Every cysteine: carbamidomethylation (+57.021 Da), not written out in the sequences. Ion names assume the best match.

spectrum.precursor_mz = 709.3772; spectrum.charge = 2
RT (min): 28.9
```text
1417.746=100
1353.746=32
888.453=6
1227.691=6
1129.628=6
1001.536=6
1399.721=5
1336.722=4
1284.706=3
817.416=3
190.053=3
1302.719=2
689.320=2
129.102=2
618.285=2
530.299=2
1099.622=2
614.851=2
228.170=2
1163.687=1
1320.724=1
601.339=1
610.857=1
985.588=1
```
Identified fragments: 618.285 y6 | 689.320 y7 +A | 817.416 y8 +K | 888.453 y9 +A | 1001.536 y10 +L | 1129.628 y11 +K | 614.851 y12++ +V | 190.053 b1 +[Acetyl]-M[Oxidation] | 530.299 b4 +VKL | 601.339 b5 +A | 985.588 b9 | 1099.622 b10 +N | 1227.691 b11 +Q | 1284.706 b12 +G | 1163.687 b11-CH4SO | 1417.746 prec
Call: [Acetyl]-M[Oxidation]VKLAKAGKNQGD
Assignment confidence: 0.99
Formula: C59H104N18O20S
Precursor mass error: +0.2 ppm
Bond coverage: 11 of 12
Neutral mass: 1416.740 Da

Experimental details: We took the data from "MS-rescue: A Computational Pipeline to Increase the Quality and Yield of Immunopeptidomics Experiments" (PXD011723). The material is from Homo sapiens. Sample conditions: strain: Jurkat; material: cells; health: T-cell acute lymphoblastic leukemia; treatment: lysis with sodium deoxycholate; dose: 0.25% (w/v); extract: HLA class I immunoprecipitation (W6/32); fraction: pooled even fractions. These peptides were analyzed without prior protease digestion. The mass spectrometer was Orbitrap Fusion Lumos.